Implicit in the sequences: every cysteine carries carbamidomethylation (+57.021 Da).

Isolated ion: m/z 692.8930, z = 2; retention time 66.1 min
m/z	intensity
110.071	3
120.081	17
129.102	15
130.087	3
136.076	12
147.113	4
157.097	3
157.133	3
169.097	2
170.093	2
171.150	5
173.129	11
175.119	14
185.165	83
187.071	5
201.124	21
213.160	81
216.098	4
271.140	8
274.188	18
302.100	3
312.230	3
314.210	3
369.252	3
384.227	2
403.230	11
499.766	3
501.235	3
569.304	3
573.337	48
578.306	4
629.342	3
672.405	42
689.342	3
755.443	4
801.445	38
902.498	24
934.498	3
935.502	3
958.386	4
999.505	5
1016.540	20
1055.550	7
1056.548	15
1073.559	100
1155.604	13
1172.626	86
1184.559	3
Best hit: LVVGNTEVGIEVR (confidence 99%)
Modified residues: none; Calculated monoisotopic mass: 1383.7722 Da; Intensity explained: 82%; Bonds covered: 10 of 12
Interpreted peaks: 129.102: VG-28 internal, 157.097: VG internal, 175.119: y1, 185.165: a2, 213.160: b2, 216.098: NT internal, 271.140: VGN internal, 274.188: y2, 312.230: b3, 369.252: b4, 403.230: y3, 499.766: y9-18^2+, 573.337: y5, 578.306: y11-17^2+, 672.405: y6, 801.445: y7, 902.498: y8, 999.505: y9-17, 1016.540: y9, 1055.550: y10-18, 1073.559: y10, 1155.604: y11-17, 1172.626: y11

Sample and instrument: The biological source of the sample is Solanum lycopersicum. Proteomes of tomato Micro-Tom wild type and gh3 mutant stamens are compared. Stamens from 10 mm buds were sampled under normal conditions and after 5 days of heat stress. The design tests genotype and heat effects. Stamens ground, lysed in SDT buffer, FASP tryptic digestion, nano-UPLC coupled to Q Exactive Plus orbitrap mass spectrometer. Sample conditions: strain: Micro-Tom; material: stamens from 10 mm floral buds. Peptides were produced with trypsin as the protease.